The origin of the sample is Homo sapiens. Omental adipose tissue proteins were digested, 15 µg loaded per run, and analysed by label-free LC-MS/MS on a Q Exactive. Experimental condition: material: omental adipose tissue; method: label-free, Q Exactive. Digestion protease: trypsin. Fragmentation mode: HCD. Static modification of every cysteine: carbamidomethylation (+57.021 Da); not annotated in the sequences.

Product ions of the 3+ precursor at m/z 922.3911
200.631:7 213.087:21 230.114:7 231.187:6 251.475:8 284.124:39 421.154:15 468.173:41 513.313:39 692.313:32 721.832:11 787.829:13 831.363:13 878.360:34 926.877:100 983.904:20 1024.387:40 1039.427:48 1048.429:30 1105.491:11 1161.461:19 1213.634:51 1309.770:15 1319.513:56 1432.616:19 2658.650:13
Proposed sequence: EGSPDALQNPCYIGTHGCDTNAACR selected as M+1
Probability: 0.90
Could also be: none
Elemental formula: C110H170N36O42S3; Calculated monoisotopic mass: 2763.1435 Da; Bonds covered: 8 of 24; From protein: Nidogen-1 (NID1, P14543); Residues: 662-686; Taxon: Homo sapiens; Neutral mass: 2764.151 Da (M+1 peak); Residues the ladder does not order: E1-Q8, C11-Y12, G14-T15, G17-D19, T20-R25
Peak identities: 213.087 is int(PD); 284.124 is int(PDA); 421.154 is int(PCY); 468.173 is b_5-H2O; 692.313 is y_6; 878.360 is y_15++; 926.877 is y_16++; 983.904 is y_17++; 1024.387 is y_9; 1039.427 is y_18-NH3++; 1161.461 is y_10; 1319.513 is y_12; 1432.616 is y_13